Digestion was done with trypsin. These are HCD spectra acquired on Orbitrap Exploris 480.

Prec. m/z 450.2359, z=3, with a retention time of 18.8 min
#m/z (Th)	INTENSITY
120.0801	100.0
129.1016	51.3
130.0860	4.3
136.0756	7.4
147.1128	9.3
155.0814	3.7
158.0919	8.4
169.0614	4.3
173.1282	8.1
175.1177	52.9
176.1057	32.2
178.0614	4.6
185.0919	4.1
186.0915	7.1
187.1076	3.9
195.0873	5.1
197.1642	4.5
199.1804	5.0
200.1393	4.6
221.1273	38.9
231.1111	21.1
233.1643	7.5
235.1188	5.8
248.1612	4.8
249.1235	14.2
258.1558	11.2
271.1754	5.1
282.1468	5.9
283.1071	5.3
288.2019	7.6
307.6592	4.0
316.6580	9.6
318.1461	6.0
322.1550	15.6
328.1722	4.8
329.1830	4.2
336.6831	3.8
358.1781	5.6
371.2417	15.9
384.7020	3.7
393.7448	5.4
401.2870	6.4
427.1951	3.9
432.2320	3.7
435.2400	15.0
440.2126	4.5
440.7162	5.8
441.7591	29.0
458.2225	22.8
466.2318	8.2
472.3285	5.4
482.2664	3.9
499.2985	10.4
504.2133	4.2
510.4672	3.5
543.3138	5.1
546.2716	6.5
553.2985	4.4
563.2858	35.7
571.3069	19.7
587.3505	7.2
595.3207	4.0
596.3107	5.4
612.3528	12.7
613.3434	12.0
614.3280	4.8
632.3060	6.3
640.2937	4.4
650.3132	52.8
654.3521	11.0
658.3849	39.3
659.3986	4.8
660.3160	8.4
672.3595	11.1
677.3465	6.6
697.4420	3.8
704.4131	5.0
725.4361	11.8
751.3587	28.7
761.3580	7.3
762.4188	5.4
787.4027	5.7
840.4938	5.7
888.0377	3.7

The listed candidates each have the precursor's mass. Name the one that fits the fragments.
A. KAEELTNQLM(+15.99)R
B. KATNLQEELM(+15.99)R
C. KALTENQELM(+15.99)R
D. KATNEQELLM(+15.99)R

A, i.e. KAEELTNQLM(+15.99)R. The b and y ions that match come to 12 for A, 4 for B, 6 for C and 4 for D.

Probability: 99%
Peak labels: 158.0919: y1-17; 175.1177: y1; 200.1393: b2; 258.1558: y2-64; 282.1468: y4^2; 322.1550: y2; 328.1722: b6-17^2; 329.1830: b3; 336.6831: b6^2; 371.2417: y3-64; 384.7020: b7-18^2; 435.2400: y3; 440.2126: b4-18; 458.2225: b4; 499.2985: y4-64; 543.3138: a5; 546.2716: y4-17; 553.2985: b5-18; 563.2858: y4; 571.3069: b5; 613.3434: y5-64; 654.3521: b6-18; 660.3160: y5-17; 672.3595: b6; 677.3465: y5; 761.3580: y6-17